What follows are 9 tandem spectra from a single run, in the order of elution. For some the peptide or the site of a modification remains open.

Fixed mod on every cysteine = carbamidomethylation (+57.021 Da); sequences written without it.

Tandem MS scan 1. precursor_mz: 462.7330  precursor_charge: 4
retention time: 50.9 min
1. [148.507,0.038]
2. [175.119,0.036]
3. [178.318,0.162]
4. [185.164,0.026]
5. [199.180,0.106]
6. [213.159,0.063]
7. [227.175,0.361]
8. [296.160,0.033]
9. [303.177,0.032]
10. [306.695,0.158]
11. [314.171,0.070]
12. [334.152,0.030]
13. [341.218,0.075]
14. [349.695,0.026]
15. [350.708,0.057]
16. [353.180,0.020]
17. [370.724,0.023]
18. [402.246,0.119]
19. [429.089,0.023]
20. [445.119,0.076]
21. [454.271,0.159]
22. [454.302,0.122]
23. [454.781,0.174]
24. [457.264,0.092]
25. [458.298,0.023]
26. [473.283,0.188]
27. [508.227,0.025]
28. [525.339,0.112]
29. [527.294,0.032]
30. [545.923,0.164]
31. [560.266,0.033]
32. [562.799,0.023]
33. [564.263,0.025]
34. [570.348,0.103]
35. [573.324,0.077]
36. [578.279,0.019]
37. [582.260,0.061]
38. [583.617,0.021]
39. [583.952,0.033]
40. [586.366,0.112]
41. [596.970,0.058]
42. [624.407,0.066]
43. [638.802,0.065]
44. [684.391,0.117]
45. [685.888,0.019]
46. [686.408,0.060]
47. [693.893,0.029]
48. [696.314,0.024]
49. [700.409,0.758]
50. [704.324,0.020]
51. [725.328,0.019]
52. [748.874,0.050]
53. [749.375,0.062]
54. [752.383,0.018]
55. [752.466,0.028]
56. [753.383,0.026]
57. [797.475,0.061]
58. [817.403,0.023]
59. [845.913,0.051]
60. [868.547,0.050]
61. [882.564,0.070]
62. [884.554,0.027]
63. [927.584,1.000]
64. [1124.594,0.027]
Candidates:
- VLIDDLDVSHQPM[Oxidation]HGR - 0.99
Annotated peaks: y1 at 175.119 | a2 at 185.164 | b2 at 213.159 | z3 at 353.180 | c4 at 458.298 | y13^3+ at 508.227 | y14^3+ at 545.923 | c10^2+ at 562.799 | c5 at 573.324 | z15^3+ at 578.279 | z10^2+ at 582.260 | y15^3+ at 583.617 | y15^3+ isotope at 583.952 | z11^2+ at 638.802 | c6 at 686.408 | z12^2+ at 696.314 | y12^2+ at 704.324 | z6 at 725.328 | c13^2+ at 748.874 | c13^2+ isotope at 749.375 | c14^2+ at 817.403 | c15^2+ at 845.913 | c10 at 1124.594

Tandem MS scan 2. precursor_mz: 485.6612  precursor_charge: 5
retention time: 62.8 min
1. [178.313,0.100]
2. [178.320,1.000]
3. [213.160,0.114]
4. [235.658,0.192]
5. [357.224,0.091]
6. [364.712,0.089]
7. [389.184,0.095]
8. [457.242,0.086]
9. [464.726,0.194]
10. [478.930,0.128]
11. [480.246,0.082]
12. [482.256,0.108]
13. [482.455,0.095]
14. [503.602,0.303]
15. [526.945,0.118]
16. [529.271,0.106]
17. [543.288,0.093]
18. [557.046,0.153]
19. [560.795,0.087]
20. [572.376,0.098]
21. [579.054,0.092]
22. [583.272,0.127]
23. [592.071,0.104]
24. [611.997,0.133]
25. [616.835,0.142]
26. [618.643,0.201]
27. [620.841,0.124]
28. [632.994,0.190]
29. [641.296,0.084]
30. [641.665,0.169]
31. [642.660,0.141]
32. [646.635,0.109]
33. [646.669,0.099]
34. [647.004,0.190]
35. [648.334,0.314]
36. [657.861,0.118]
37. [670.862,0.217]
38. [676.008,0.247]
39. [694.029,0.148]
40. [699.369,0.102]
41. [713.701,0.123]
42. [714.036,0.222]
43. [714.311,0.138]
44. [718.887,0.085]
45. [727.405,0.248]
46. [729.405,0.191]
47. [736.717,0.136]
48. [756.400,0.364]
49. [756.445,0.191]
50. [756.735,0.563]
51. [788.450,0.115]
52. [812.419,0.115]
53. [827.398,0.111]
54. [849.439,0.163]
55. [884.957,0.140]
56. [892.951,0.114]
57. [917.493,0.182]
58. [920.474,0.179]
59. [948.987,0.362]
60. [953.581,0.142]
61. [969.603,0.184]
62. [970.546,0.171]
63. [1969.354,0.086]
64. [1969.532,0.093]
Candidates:
- ISQLISEEHGKTLEDAAGELKR - 0.99
Annotated peaks: z7^2+ at 364.712 | p-NH3^5+ at 482.256 | p-NH3^5+ isotope at 482.455 | z14^3+ at 503.602 | z10^2+ at 543.288 | c5 at 572.376 | z17^3+ at 618.643 | c18^3+ at 632.994 | z12^2+ at 657.861 | c12^2+ at 670.862 | c19^3+ at 676.008 | z19^3+ at 694.029 | y19^3+ at 699.369 | c20^3+ at 713.701 | c20^3+ isotope at 714.036 | b13^2+ at 718.887 | c13^2+ at 727.405 | z20^3+ at 736.717 | c21^3+ at 756.400 | c21^3+ isotope at 756.735 | c7 at 788.450 | c15^2+ at 849.439 | c16^2+ at 884.957 | c8 at 917.493 | c17^2+ at 920.474 | c18^2+ at 948.987

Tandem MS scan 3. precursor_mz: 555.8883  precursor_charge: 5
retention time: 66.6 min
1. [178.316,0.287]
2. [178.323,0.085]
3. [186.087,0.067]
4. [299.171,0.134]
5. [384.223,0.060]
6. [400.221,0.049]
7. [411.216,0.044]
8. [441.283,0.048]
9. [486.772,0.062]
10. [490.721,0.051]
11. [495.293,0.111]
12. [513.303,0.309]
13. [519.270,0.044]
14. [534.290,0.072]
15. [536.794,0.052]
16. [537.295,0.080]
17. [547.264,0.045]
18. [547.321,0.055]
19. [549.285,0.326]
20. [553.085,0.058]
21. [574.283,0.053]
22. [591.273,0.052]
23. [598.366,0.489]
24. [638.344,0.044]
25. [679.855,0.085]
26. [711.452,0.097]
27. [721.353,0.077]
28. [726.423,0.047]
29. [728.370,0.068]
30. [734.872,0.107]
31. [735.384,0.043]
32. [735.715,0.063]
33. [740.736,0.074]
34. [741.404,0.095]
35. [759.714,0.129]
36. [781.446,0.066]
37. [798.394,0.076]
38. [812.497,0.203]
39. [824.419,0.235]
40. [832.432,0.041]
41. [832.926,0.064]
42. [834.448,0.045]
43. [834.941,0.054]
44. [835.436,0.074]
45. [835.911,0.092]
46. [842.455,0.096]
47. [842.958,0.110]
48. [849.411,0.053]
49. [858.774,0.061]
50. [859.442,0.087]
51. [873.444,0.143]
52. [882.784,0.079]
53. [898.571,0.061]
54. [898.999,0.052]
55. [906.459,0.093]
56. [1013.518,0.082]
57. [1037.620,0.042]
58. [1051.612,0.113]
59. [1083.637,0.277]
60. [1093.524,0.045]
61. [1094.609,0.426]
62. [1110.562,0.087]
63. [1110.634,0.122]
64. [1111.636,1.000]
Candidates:
- NAHPHFSGDLAVVHNGIIENHEVLR - 0.45
- NAHPHFSGDIAVVHNGIIENHEVLR - 0.45
The I/L forms fit the peaks equally well.
Annotated peaks for the leading candidate: b2 at 186.087 | c9^2+ at 490.721 | c10^2+ at 547.264 | c5 at 574.283 | y11-H2O^2+ at 638.344 | c6 at 721.353 | c21^3+ at 759.714 | c16^2+ at 835.911 | z15^2+ at 842.455 | z15^2+ isotope at 842.958 | z23^3+ at 858.774 | c24^3+ at 873.444 | z16^2+ at 898.999 | c19^2+ at 1013.518 | c10 at 1093.524

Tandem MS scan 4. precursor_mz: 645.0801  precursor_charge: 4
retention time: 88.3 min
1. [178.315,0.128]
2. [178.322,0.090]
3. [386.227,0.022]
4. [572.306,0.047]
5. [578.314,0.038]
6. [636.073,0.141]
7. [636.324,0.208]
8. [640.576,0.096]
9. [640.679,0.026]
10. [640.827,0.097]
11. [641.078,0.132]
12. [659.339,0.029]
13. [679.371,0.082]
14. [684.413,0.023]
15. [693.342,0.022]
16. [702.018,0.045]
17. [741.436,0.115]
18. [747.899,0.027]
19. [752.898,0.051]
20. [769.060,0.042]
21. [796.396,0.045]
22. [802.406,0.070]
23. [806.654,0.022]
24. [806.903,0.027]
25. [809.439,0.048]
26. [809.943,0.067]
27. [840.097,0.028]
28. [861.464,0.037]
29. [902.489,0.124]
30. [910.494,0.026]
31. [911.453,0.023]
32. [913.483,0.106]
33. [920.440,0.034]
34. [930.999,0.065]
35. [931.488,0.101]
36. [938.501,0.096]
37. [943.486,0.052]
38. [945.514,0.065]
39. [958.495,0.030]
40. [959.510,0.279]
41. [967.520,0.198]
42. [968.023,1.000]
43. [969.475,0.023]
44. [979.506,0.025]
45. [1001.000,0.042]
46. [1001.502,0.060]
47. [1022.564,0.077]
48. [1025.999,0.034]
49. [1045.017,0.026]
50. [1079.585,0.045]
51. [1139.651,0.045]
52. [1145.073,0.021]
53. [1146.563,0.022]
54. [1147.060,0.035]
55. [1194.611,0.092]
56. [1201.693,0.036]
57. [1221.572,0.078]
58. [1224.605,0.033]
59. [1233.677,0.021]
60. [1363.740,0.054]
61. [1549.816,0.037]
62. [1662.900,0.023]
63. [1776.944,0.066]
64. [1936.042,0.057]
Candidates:
- ATTSISDYDIHYPQVLNNELRK - 0.90
Annotated peaks: c6 at 578.314 | p-H2O^4+ at 640.576 | p-NH3^4+ at 640.827 | p-NH3^4+ isotope at 641.078 | z11^2+ at 679.371 | c7 at 693.342 | y17^3+ at 702.018 | z12^2+ at 747.899 | y20^3+ at 802.406 | c16^2+ at 911.453 | z15^2+ at 943.486 | z16^2+ at 1001.000 | z16^2+ isotope at 1001.502 | c20^2+ at 1146.563 | c20^2+ isotope at 1147.060 | c11 at 1221.572 | c21^2+ at 1224.605

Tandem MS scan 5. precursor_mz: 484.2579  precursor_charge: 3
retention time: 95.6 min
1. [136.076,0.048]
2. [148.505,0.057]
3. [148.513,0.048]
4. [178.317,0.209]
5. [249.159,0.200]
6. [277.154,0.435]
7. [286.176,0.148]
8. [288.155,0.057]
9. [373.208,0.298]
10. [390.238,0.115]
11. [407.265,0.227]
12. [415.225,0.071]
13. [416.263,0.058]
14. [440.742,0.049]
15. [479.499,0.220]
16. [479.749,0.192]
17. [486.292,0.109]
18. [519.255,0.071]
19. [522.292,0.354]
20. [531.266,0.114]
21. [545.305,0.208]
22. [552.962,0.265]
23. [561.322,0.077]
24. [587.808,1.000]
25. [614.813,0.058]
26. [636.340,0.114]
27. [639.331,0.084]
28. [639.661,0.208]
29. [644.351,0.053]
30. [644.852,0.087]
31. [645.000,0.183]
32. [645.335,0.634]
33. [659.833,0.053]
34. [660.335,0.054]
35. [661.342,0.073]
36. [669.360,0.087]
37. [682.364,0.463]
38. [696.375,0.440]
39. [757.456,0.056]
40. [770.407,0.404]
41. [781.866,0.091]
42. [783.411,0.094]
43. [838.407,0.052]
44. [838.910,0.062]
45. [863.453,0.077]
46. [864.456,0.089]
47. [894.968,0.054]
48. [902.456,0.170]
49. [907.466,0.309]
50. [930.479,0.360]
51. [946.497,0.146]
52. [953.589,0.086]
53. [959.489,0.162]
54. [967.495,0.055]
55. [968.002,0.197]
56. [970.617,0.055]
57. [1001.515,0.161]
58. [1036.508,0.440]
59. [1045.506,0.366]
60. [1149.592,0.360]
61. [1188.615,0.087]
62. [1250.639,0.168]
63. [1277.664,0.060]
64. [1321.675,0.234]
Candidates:
- YLIDFTHELTAK - 0.99
Annotated peaks: immonium Y at 136.076 | a2 at 249.159 | b2 at 277.154 | internal LTA at 286.176 | b3 at 390.238 | c3 at 407.265 | z4 at 416.263 | c4 at 522.292 | y9^2+ at 531.266 | z5 at 545.305 | y5 at 561.322 | y10^2+ at 587.808 | z11^2+ at 636.340 | y11^2+ at 644.351 | c11^2+ at 661.342 | c5 at 669.360 | z6 at 682.364 | c6 at 770.407 | z7 at 783.411 | c7 at 907.466 | z8 at 930.479 | y8 at 946.497 | c8 at 1036.508 | z9 at 1045.506 | c9 at 1149.592 | c10 at 1250.639 | c11 at 1321.675

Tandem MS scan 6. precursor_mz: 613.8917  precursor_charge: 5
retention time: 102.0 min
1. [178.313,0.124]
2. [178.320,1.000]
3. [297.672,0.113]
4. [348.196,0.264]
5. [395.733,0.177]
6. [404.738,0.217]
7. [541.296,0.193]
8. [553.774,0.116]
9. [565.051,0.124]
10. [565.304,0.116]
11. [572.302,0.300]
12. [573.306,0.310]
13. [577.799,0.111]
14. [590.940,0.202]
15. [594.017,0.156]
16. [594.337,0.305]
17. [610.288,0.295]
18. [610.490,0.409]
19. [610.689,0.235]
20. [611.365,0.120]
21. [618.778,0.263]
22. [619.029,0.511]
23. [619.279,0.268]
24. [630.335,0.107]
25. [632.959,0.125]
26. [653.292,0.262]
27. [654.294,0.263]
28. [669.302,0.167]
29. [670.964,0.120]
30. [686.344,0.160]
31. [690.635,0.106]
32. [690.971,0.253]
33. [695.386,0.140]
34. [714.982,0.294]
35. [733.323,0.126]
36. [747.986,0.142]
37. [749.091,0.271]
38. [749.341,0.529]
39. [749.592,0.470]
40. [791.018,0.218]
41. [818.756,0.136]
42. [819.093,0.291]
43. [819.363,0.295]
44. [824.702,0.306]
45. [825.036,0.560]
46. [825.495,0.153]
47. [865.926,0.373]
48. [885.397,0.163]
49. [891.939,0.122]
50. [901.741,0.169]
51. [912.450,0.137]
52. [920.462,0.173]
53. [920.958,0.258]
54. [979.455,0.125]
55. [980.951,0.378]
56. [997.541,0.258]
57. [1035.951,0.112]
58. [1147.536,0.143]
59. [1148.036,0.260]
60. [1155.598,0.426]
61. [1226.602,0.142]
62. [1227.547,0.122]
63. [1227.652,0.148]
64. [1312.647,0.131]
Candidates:
- HLPFVTIDGEDARDFDDAVYCEAKPGK - 0.99
Annotated peaks: b5^2+ at 297.672 | b7-H2O^2+ at 395.733 | b7^2+ at 404.738 | z10^2+ at 553.774 | y15^3+ at 590.940 | b5 at 594.337 | b16^3+ at 610.288 | p-NH3^5+ at 610.490 | p-NH3^5+ isotope at 610.689 | c5 at 611.365 | z18^3+ at 690.635 | z18^3+ isotope at 690.971 | b6 at 695.386 | y19^3+ at 714.982 | z20^3+ at 747.986 | y21^3+ at 791.018 | z22^3+ at 819.363 | y22^3+ at 824.702 | y22^3+ isotope at 825.036 | c7 at 825.495 | c15^2+ at 865.926 | c23^3+ at 885.397 | c26^3+ at 979.455 | c17^2+ at 980.951 | c9 at 997.541 | c20^2+ at 1147.536 | c20^2+ isotope at 1148.036 | c21^2+ at 1227.547 | c12 at 1312.647

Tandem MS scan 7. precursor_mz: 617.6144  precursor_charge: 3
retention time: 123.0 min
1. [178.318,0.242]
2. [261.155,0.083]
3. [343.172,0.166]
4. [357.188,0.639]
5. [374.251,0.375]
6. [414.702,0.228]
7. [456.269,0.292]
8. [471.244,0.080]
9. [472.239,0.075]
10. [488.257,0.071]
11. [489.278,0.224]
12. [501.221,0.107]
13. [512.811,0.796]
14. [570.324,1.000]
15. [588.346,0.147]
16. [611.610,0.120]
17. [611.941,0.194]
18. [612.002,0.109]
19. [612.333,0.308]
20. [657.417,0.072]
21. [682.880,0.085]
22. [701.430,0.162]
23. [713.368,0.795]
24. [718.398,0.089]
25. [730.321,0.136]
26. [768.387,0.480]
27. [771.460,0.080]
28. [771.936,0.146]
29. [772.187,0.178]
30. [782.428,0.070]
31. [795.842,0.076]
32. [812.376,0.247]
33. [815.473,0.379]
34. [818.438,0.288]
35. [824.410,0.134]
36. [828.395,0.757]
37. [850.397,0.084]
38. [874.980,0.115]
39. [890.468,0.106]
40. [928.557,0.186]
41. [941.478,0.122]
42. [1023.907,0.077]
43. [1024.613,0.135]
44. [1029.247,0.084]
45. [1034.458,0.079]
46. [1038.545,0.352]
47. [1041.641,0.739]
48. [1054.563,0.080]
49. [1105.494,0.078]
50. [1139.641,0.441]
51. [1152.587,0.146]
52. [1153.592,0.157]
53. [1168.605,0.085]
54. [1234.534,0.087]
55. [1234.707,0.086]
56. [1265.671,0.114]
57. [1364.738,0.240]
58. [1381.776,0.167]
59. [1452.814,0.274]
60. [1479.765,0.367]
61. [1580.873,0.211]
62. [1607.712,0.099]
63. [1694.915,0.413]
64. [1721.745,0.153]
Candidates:
- NNMVEAAAEASEELMNK - 0.90
Annotated peaks: y2 at 261.155 | y4-NH3 at 488.257 | p-H2O^3+ at 611.610 | p-NH3^3+ at 611.941 | b7 at 730.321 | y7 at 850.397 | z9 at 1034.458 | c11 at 1105.494 | c12 at 1234.534 | c15 at 1607.712 | c16 at 1721.745

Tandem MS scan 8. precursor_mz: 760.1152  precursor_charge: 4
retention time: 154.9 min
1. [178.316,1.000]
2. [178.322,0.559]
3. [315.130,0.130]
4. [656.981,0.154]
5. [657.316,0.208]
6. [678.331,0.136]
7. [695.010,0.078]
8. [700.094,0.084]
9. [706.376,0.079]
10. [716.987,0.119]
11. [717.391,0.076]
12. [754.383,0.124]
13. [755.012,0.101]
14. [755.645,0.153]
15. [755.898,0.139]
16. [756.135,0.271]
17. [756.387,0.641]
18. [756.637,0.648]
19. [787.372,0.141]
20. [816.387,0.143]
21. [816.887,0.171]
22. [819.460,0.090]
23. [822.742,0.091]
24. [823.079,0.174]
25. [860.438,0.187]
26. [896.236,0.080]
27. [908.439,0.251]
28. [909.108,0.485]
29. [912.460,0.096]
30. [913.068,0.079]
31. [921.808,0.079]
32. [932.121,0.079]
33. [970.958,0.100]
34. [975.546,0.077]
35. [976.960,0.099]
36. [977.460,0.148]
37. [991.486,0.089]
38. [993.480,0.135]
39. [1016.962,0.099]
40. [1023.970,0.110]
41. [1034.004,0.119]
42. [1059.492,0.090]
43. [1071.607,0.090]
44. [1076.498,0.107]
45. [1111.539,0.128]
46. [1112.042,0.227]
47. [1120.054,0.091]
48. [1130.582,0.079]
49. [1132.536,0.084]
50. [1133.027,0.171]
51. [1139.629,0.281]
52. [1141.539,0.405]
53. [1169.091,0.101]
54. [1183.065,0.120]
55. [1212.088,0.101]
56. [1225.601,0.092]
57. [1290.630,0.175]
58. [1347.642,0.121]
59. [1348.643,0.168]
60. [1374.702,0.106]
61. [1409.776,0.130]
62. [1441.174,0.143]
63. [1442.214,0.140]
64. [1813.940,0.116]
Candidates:
- DGAAPGFGLSTGPMAEVVEHSLSHLTDADR - 0.60
Annotated peaks: b4 at 315.130 | c26^3+ at 860.438 | y26^3+ at 908.439 | y27^3+ at 932.121 | c20^2+ at 970.958 | c11 at 991.486 | y19-NH3^2+ at 1023.970 | y22^2+ at 1183.065 | c15 at 1347.642 | c15 isotope at 1348.643

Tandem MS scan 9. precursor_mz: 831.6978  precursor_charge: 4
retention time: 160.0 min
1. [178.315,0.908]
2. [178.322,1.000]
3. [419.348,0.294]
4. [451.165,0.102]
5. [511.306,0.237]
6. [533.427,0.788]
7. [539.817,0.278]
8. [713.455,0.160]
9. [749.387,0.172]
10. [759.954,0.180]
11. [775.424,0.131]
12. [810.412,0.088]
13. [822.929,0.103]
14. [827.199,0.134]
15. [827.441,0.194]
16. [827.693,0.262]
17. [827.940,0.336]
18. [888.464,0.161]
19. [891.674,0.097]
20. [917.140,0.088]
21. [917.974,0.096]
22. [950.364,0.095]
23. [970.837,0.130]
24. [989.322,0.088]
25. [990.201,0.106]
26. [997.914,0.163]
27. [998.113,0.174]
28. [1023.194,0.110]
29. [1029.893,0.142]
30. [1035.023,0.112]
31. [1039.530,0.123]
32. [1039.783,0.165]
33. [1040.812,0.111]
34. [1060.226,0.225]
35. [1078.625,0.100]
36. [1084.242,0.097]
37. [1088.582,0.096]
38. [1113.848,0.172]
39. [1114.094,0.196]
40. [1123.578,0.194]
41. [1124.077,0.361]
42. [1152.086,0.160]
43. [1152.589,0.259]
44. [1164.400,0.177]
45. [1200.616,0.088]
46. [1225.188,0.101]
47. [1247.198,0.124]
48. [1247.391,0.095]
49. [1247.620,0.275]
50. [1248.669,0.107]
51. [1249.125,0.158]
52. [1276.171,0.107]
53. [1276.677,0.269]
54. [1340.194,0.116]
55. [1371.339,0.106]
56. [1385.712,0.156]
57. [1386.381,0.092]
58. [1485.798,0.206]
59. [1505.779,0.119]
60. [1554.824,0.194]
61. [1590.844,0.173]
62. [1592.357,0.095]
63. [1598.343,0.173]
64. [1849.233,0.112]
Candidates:
- QAKPAVALELGPLNVDVQNFDSLNQSPFALK - 0.90
Annotated peaks: b10^2+ at 511.306 | b11^2+ at 539.817 | c15^2+ at 759.954 | p-H2O^4+ at 827.199 | p-NH3^4+ at 827.441 | p-NH3^4+ isotope at 827.693 | p-NH3^4+ 2nd isotope at 827.940 | z8 at 888.464 | b11 at 1078.625 | z10 at 1088.582 | y20^2+ at 1123.578 | y20^2+ isotope at 1124.077 | y21^2+ at 1152.086 | y21^2+ isotope at 1152.589 | z22^2+ at 1200.616 | c24^2+ at 1276.171 | c24^2+ isotope at 1276.677 | c25^2+ at 1340.194 | c28^2+ at 1505.779 | z29^2+ at 1554.824 | y30^2+ at 1598.343

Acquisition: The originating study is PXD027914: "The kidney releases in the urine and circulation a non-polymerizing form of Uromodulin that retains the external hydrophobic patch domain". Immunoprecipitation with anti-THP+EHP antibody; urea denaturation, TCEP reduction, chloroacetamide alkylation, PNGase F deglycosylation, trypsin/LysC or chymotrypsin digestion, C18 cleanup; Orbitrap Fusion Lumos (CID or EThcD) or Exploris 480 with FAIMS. Recorded for this sample: organism: Homo sapiens; method: Orbitrap Fusion Lumos, trypsin digest, EThcD. The proteins underwent trypsin digestion. The technique used to fragment the peptides was EThcD.